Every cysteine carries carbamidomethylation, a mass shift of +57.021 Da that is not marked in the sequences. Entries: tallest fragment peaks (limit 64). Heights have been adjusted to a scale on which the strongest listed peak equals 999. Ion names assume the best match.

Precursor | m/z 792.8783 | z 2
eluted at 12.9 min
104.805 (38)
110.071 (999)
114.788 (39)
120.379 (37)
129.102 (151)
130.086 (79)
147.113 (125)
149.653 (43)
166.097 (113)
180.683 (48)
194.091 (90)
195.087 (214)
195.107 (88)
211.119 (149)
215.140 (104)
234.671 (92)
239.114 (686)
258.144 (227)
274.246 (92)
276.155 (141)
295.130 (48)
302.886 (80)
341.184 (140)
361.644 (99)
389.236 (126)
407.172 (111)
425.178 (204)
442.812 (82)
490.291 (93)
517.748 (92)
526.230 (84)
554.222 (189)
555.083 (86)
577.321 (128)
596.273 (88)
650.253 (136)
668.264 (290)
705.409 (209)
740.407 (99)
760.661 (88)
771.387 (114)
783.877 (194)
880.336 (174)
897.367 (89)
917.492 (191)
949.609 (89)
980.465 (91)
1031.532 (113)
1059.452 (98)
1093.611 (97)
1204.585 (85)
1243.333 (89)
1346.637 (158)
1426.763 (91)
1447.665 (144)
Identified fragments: {"147.113": "y1", "276.155": "y2", "389.236": "y3", "490.291": "y4", "577.321": "y5", "705.409": "y6", "917.492": "y8", "1031.532": "y9", "1346.637": "y12", "1447.665": "y13", "239.114": "b2", "425.178": "b4", "554.222": "b5", "668.264": "b6", "880.336": "b8", "129.102": "y1-H2O", "130.086": "y1-NH3", "258.144": "y2-H2O", "407.172": "b4-H2O", "650.253": "b6-H2O", "211.119": "a2", "783.877": "parent-H2O²⁺", "215.140": "internal TL", "341.184": "internal PDK", "110.071": "immonium H"}
Best hit: HTADENPDKSTLEK [confident]
Formula: C65H105N19O27 | Monoisotopic mass: 1583.7427 Da | Error: -0.4 ppm | Share of listed intensity explained: 67% | Cleavages seen: 11 of 13 | Neutral mass: 1583.742 Da | Residues the ladder does not order: A3-D4, P7-D8

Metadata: Sample conditions: run type: standard. Fragmentation method: HCD. These are synthetic peptides, not a digest.